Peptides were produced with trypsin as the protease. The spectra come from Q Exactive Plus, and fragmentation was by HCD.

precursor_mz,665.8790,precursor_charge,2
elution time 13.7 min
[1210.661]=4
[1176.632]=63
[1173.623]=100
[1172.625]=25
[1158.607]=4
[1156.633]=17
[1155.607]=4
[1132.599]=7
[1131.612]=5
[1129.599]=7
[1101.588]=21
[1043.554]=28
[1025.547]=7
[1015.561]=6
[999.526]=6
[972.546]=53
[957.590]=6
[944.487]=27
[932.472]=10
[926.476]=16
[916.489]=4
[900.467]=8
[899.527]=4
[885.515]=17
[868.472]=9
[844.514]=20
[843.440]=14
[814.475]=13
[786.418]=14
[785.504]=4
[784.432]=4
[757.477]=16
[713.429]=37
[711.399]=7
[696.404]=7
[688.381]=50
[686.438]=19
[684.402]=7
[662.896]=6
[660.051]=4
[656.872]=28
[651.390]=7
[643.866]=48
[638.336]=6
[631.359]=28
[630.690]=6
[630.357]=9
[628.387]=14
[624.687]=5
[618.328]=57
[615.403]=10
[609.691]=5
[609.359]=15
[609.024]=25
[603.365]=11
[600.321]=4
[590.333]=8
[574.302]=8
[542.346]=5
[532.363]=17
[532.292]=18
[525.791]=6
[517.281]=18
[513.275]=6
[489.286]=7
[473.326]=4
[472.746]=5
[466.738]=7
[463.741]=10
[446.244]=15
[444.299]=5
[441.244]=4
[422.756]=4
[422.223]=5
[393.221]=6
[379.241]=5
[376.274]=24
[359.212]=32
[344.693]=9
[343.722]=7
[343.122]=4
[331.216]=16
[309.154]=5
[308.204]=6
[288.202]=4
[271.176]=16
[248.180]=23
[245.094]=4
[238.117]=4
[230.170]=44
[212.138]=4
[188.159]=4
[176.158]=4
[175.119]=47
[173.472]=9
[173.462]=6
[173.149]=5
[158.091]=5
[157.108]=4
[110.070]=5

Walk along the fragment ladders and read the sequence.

The precursor ion at m/z 665.8790 carries charge 2+, so its neutral mass is 1329.743 Da.

With water plus a proton (19.018) as the starting point, the y ladder from the C-terminus reads:
y1 175.119: +156.101 = R
y2 288.202: +113.083 = L/I
y? 713.429: +425.227 = residues not identified by this step
y? 814.475: +101.046 = T
y? 885.515: +71.040 = A
y? 972.546: +87.031 = S
What remains between the final y ion and the whole peptide (MH+)? 358.20 = E with the terminal +229.16

Series: b; read from: N-terminus; start: a proton (1.007):
b1 359.212: +358.205 = E with the terminal +229.16
b2 446.244: +87.032 = S
b3 517.281: +71.037 = A
b4 618.328: +101.047 = T
b6 786.418: +168.090 = tentatively A + P, order unknown
b7 843.440: +57.022 = G
b8 944.487: +101.047 = T
b9 1043.554: +99.067 = V
b10 1156.633: +113.079 = L/I
Delta (MH+ - H2O - last b): 156.11 = R

The steps fix [TMT6plex]-ESAT{168.090}GTVLR, where a mass stands for residues that they leave open. Mass does not tell L from I, so L stands for either.

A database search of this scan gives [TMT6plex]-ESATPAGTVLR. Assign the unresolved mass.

168.090 Da is PA, whose residues add up to 168.090.
Calculated mass 1329.746 Da; observed 1329.743 Da.

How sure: almost certain, 99%
Interpreted peaks: 157.108 is y1-H2O; 158.091 is y1-NH3; 175.119 is y1; 230.170 is cleaved tag; 271.176 is y2-NH3; 288.202 is y2; 331.216 is a1; 359.212 is b1; 446.244 is b2; 489.286 is a3; 517.281 is b3; 590.333 is a4; 600.321 is b4-H2O; 618.328 is b4; 656.872 is parent-H2O²⁺; 696.404 is y7-NH3; 713.429 is y7; 786.418 is b6; 814.475 is y8; 843.440 is b7; 885.515 is y9; 916.489 is a8; 926.476 is b8-H2O; 944.487 is b8; 972.546 is y10; 1015.561 is a9; 1025.547 is b9-H2O; 1043.554 is b9; 1156.633 is b10